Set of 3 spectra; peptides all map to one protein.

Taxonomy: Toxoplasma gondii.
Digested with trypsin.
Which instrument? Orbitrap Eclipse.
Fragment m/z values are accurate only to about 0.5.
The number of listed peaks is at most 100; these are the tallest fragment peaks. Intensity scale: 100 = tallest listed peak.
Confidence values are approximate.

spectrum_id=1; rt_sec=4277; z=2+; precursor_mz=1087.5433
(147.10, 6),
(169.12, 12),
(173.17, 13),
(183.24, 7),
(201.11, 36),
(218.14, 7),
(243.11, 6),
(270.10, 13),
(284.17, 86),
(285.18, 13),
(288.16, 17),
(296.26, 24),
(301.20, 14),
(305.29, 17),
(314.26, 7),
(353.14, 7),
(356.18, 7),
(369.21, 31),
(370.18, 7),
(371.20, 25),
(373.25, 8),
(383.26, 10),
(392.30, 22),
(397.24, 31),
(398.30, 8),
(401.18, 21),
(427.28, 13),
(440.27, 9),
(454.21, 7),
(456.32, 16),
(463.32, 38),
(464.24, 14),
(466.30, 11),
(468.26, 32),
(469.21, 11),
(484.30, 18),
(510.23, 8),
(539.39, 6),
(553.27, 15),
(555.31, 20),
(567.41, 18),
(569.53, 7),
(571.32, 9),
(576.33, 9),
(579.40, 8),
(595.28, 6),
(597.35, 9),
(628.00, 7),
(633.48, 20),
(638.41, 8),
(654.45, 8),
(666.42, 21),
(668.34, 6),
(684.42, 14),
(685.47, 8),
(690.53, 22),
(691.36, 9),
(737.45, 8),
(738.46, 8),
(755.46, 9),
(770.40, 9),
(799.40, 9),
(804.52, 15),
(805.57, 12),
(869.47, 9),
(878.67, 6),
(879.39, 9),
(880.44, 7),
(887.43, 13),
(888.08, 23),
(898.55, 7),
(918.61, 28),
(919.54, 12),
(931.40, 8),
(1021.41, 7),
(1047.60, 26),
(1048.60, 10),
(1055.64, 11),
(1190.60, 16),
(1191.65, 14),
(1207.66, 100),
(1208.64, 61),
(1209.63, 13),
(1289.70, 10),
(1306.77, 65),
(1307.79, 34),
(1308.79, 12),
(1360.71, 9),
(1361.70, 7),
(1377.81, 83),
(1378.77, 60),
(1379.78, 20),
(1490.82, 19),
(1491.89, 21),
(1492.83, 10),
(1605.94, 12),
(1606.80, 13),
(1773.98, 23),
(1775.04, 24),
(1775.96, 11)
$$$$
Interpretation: ISLSPADIAVC[Carbamidomethyl]ENNGGIASSAK
Confidence: near certain
Fragment assignments: y1 = 147.10; a2 = 173.17; b2-18 = 183.24; b2 = 201.11; y2 = 218.14; b3-18 = 296.26; y3 = 305.29; b3 = 314.26; a4 = 373.25; b4-18 = 383.26; y4 = 392.30; y5 = 463.32; y5 M+1 = 464.24; b6 = 569.53; y6 = 576.33; y12-18(2+) = 595.28; y7 = 633.48; b7-18 = 666.42; b7 = 684.42; y8 = 690.53; y8 M+1 = 691.36; y9 = 804.52; y18-18(2+) = 878.67; y10 = 918.61; y10 M+1 = 919.54; y11 = 1047.60; y11 M+1 = 1048.60; y12-17 = 1190.60; y12-17 M+1 = 1191.65; y12 = 1207.66; y12 M+1 = 1208.64; y13-17 = 1289.70; y13 = 1306.77; y13 M+1 = 1307.79; y14-17 = 1360.71; y14-17 M+1 = 1361.70; y14 = 1377.81; y14 M+1 = 1378.77; y15 = 1490.82; y15 M+1 = 1491.89; y16 = 1605.94; y16 M+1 = 1606.80; y18 = 1773.98; y18 M+1 = 1775.04

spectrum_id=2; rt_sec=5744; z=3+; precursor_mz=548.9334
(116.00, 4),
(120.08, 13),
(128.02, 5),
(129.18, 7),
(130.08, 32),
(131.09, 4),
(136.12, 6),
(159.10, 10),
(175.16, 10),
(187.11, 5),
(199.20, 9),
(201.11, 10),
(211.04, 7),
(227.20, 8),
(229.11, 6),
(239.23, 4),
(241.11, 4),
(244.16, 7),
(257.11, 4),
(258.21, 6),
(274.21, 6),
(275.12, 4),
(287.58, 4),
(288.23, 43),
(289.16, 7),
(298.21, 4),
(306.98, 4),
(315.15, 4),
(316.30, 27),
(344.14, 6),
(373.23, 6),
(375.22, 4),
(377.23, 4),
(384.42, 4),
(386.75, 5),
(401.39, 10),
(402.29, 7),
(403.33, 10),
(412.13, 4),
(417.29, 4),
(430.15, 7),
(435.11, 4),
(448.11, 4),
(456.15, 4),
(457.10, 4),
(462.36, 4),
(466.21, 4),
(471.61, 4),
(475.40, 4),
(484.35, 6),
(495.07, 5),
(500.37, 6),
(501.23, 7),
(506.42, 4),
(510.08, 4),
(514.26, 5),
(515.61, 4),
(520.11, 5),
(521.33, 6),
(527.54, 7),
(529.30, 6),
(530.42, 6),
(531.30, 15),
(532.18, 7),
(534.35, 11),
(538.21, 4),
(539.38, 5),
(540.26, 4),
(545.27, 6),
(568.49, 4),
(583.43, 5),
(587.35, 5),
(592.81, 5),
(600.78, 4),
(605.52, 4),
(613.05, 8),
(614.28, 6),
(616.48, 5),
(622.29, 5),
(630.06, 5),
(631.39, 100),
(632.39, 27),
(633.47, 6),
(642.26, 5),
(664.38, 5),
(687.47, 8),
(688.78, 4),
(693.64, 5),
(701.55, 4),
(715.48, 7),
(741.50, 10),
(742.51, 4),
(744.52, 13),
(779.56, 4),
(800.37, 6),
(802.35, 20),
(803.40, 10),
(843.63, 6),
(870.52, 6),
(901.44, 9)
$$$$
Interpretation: WADQWDVLPMDLR
Confidence: near certain
Fragment assignments: W immonium = 159.10; y1 = 175.16; b2 = 258.21; y2 = 288.23; y5(2+) = 316.30; b3 = 373.23; y3 = 403.33; b4 = 501.23; y4 = 534.35; b10-18(2+) = 613.05; y5 = 631.39; y5 M+1 = 632.39; b5 = 687.47; y6 = 744.52; b6 = 802.35; b6 M+1 = 803.40; b7 = 901.44

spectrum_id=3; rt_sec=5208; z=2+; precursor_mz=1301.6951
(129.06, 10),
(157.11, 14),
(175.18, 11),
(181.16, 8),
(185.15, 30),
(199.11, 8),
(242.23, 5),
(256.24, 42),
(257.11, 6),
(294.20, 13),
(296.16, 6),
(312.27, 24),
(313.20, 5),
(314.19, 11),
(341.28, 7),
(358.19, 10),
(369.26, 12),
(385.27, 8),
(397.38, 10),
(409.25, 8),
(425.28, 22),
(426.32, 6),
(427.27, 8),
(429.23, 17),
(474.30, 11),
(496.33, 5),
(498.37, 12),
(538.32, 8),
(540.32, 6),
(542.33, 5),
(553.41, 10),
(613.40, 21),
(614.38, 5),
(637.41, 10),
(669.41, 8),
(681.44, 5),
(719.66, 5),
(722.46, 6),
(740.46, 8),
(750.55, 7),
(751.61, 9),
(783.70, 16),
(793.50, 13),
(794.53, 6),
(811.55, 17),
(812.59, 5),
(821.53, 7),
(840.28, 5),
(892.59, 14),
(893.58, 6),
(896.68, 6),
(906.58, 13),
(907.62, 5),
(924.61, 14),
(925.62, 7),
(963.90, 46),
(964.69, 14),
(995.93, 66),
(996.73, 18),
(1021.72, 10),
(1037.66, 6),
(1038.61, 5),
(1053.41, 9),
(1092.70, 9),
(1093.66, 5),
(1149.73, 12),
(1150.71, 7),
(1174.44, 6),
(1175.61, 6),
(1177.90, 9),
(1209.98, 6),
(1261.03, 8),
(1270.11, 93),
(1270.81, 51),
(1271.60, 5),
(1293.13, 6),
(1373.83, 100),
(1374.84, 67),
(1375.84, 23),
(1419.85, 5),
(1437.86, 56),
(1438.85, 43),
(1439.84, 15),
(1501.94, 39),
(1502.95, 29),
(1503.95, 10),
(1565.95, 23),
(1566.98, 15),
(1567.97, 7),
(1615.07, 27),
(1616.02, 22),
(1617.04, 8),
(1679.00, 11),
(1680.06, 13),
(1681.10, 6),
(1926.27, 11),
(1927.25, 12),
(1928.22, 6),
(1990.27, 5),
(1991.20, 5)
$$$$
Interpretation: AIALEDPTIIKPTM[Oxidation]AEAALYGLER
Confidence: near certain
Fragment assignments: a2 or y1-18 = 157.11; y1 = 175.18; b2 = 185.15; b3 = 256.24; a4 = 341.28; b4 = 369.26; y4 = 474.30; b5 = 498.37; b6 = 613.40; b6 M+1 = 614.38; y5 = 637.41; y13(2+) = 719.66; y6 = 750.55; y14(2+) or a8 = 783.70; b8-18 = 793.50; b8-18 M+1 = 794.53; b8 = 811.55; b8 M+1 = 812.59; y7 = 821.53; y15(2+) = 840.28; y8 = 892.59; y8 M+1 = 893.58; b9-18 = 906.58; b9-18 M+1 = 907.62; b9 = 924.61; b9 M+1 = 925.62; y18(2+) = 995.93; y9 = 1021.72; b10 = 1037.66; b10 M+1 = 1038.61; y19(2+) = 1053.41; y10 = 1092.70; y10 M+1 = 1093.66; y21(2+) = 1174.44; y22(2+) = 1209.98; y13-18 = 1419.85; y13 = 1437.86; y13 M+1 = 1438.85; y14 = 1565.95; y14 M+1 = 1566.98; y15 = 1679.00; y15 M+1 = 1680.06; y18 = 1990.27; y18 M+1 = 1991.20

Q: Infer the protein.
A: Uncharacterized protein (TGME49_291880, S8EXB5).

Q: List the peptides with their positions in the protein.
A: WADQWDVLPMDLR (212-224), AIALEDPTIIKPTMAEAALYGLER (280-303), ISLSPADIAVCENNGGIASSAK (335-356).

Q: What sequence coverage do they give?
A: They cover 8% of the protein, 59 of its 783 residues.